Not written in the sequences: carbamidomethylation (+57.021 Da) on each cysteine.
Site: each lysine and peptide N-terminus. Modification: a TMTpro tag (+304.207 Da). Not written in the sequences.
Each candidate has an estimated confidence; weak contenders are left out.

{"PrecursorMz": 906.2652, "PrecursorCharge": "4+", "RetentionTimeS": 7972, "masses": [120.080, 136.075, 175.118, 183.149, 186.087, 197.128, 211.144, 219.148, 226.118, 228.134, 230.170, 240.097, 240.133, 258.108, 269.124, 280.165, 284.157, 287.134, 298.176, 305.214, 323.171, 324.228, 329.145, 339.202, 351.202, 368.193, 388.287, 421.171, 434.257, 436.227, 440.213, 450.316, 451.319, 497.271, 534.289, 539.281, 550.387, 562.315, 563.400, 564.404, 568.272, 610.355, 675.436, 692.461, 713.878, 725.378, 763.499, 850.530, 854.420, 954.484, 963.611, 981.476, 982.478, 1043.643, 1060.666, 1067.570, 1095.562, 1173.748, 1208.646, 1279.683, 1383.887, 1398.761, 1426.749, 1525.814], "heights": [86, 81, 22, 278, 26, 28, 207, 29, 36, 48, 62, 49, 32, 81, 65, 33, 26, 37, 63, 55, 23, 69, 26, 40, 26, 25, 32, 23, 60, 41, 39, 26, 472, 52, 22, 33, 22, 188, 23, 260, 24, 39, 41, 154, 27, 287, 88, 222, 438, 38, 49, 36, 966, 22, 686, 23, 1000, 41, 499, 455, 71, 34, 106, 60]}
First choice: EQYEQILAFVQGTVAEGAPIIPISAQLK, probability 99%
Molecular formula: C154[13C]14H271N35[15N]4O48 | Mass error: +0.1 ppm | Share of listed intensity explained: 93% | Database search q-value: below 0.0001
Interpreted peaks: 451.319 -> y1; 564.404 -> y2; 692.461 -> y3; 763.499 -> y4; 850.530 -> y5; 963.611 -> y6; 1060.666 -> y7; 1173.748 -> y8; 1383.887 -> y10; 434.257 -> b1; 562.315 -> b2; 725.378 -> b3; 854.420 -> b4; 982.478 -> b5; 1095.562 -> b6; 1208.646 -> b7; 1279.683 -> b8; 1426.749 -> b9; 1525.814 -> b10; 675.436 -> y3-NH3; 1043.643 -> y7-NH3; 954.484 -> a5; 1067.570 -> a6; 1398.761 -> a9; 183.149 -> int(PI-CO); 186.087 -> int(QG); 211.144 -> int(PI); 226.118 -> int(GAP); 228.134 -> int(VQ); 240.097 -> int(EQ-H2O); 258.108 -> int(EQ); 269.124 -> int(QGT-H2O); 280.165 -> int(PIS-H2O); 287.134 -> int(QGT); 298.176 -> int(PIS); 324.228 -> int(PII); 329.145 -> int(AEGA); 339.202 -> int(GAPI); 421.171 -> int(QYE); 497.271 -> int(PISAQ); 610.355 -> int(PISAQL); 120.080 -> immonium F; 136.075 -> immonium Y; 305.214 -> whole tag

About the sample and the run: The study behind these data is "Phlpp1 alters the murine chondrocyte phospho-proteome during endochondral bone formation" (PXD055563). Species of origin: Mus musculus. Peptides were generated by digestion with trypsin. The experiment used Orbitrap Fusion Lumos as its mass spectrometer.